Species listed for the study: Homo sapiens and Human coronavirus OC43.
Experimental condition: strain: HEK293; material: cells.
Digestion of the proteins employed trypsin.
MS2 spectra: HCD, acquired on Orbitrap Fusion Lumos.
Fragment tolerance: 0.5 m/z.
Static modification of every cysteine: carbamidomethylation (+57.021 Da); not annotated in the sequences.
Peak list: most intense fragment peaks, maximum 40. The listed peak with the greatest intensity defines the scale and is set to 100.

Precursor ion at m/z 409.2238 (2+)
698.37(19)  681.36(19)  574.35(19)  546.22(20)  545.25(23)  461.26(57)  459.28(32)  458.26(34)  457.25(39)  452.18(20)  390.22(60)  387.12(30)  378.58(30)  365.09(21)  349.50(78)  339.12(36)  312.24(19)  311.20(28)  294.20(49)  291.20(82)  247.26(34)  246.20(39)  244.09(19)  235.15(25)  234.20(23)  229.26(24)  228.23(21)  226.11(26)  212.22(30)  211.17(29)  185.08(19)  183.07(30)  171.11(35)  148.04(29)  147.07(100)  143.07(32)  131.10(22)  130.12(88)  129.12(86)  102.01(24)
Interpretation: ENLAVGSK, probability 95%
Mods: none; Formula: C34H60N10O13; Calculated mass: 816.4341 Da; Share of listed intensity explained: 37%; Bond coverage: 6 of 7; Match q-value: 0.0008; From protein: Desmocollin-3 (DSC3, Q14574); Position in protein: 482-489; Neutral mass: 816.433 Da; Order not shown by the fragments: E1-N2
Marked peaks: [(102.01, "a1"), (129.12, "y1-H2O"), (147.07, "y1"), (226.11, "b2-H2O"), (234.20, "y2"), (244.09, "b2"), (291.20, "y3"), (339.12, "b3-H2O"), (390.22, "y4"), (461.26, "y5"), (574.35, "y6")]